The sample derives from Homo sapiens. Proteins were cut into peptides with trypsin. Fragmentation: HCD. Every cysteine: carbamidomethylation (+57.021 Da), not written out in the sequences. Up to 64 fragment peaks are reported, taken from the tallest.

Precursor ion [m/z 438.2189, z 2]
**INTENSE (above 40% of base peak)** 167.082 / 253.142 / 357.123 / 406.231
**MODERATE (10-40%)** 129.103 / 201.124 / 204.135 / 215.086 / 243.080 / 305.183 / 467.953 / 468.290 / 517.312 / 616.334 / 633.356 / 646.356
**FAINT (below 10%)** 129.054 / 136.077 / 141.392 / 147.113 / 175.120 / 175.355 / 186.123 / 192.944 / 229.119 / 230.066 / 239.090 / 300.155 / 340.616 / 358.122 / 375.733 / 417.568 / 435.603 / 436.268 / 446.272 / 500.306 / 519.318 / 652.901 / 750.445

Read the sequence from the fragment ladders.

Precursor m/z 438.2189 at 2+ works out to 874.423 Da neutral mass.

Here is the y series, read from the C-terminus and starting from water plus a proton (19.018):
y1 147.113: +128.095 = K
y2 204.135: +57.022 = G
y3 305.183: +101.048 = T
y4 406.231: +101.048 = T
y5 519.318: +113.087 = L/I
y6 633.356: +114.038 = N
From the last y ion to the intact peptide (MH+): 242.07 = residues not identified by this step

The b ions, taken from the N-terminus, build up from a proton (1.007):
b? 243.080: +242.073 = residues not identified by this step
b? 357.123: +114.043 = N

Partial sequence: [242.073 Da]NLTTGK. Read L as L or I.

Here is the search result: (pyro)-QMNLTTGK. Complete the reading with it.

Gap 242.073 -> (pyro)-QM (242.073)
Peptide mass: 874.422 Da (calculated).

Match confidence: very strong, 99%
Interpreted peaks: 147.113 [y1], 204.135 [y2], 305.183 [y3], 406.231 [y4], 519.318 [y5], 633.356 [y6], 243.080 [b2], 357.123 [b3], 129.103 [y1-H2O], 186.123 [y2-H2O], 616.334 [y6-NH3], 215.086 [a2]